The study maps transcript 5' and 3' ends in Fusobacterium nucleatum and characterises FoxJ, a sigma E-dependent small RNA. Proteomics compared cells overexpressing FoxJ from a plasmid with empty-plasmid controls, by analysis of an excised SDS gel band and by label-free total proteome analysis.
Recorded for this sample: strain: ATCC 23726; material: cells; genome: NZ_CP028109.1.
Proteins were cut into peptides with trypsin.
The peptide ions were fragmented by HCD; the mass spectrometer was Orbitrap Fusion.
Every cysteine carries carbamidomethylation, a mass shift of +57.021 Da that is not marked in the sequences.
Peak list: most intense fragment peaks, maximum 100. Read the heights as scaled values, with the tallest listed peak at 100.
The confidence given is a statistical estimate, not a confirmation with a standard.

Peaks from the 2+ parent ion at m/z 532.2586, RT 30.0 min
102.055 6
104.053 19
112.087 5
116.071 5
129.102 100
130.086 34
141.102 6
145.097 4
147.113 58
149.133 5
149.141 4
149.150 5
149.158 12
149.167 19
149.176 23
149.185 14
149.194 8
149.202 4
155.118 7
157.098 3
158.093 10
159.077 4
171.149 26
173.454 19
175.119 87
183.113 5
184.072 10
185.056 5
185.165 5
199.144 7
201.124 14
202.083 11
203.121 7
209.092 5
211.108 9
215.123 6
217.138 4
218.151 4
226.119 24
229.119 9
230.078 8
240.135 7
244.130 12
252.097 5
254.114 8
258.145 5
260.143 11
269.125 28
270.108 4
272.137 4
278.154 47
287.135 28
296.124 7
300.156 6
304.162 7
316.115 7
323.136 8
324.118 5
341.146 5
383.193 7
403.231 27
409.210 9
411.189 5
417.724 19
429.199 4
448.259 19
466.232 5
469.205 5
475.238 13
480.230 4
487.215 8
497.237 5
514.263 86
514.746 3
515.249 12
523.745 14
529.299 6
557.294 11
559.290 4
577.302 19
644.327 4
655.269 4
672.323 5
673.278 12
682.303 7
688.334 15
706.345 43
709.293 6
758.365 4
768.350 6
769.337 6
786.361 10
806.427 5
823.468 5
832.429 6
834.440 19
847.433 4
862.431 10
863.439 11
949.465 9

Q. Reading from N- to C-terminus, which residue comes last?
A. K, lysine.

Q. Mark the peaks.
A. 147.113 [y1], 278.154 [y2], 448.259 [y4], 577.302 [y5], 706.345 [y6], 834.440 [y7], 417.724 [y7(2+)], 949.465 [y8], 475.238 [y8(2+)], 230.078 [b2], 487.215 [b4], 673.278 [b6], 786.361 [b7], 129.102 [y1-H2O], 130.086 [y1-NH3], 260.143 [y2-H2O], 559.290 [y5-H2O], 688.334 [y6-H2O], 409.210 [y7-NH3(2+)], 466.232 [y8-H2O(2+)], 341.146 [b3-NH3], 469.205 [b4-H2O], 655.269 [b6-H2O], 768.350 [b7-H2O], 769.337 [b7-NH3], 202.083 [a2], 758.365 [a7], 523.745 [precursor-NH3(2+)], 300.156 [int. EGI], 316.115 [int. EEG], 429.199 [int. EEGI], 102.055 [imm. E], 104.053 [imm. M]

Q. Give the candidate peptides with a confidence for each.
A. {"NDKEEGIMK": "very strong"}

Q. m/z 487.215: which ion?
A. What appears at m/z 487.215 is b4, namely the first 4 residues (NDKE), charge 1+.

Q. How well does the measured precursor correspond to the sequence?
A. Calculation gives m/z 532.2581, hence an error of +1.0 ppm.

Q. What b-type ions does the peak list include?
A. b2, b4, b6 and b7.

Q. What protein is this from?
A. MORN repeat protein (HMPREF0397_1486, D5RE51), residues 188 to 196.